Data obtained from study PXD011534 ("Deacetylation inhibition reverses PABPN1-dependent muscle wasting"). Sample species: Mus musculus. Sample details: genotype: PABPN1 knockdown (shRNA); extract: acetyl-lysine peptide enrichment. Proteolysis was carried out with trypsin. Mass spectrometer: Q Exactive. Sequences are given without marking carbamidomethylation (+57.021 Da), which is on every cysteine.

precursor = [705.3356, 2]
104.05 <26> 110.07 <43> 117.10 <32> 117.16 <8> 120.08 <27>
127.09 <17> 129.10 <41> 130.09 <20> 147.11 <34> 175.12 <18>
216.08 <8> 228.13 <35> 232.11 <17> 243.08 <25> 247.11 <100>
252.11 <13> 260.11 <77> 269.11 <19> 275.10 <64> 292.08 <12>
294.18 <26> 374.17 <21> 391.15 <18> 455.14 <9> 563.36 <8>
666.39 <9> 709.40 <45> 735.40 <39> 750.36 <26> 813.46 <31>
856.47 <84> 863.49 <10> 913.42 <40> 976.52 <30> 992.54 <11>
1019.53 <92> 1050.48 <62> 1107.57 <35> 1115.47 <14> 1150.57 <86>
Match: VCMYFTYK[Carbamyl]VR (high, 90%)
Mods: carbamylation on K8 | Formula: C64H96N16O16S2 | Theoretical neutral mass: 1408.6632 Da | Intensity explained: 37% | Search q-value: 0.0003 | Protein: Elongin-C (Eloc, P83940) | Position in protein: 73-82 | Measured neutral mass: 1408.657 Da
Annotated peaks: 175.12 y1 | 709.40 y5 | 856.47 y6 | 1019.53 y7 | 1150.57 y8 | 260.11 b2 | 391.15 b3 | 232.11 a2 | 455.14 CMY internal | 104.05 imm(M) | 120.08 imm(F)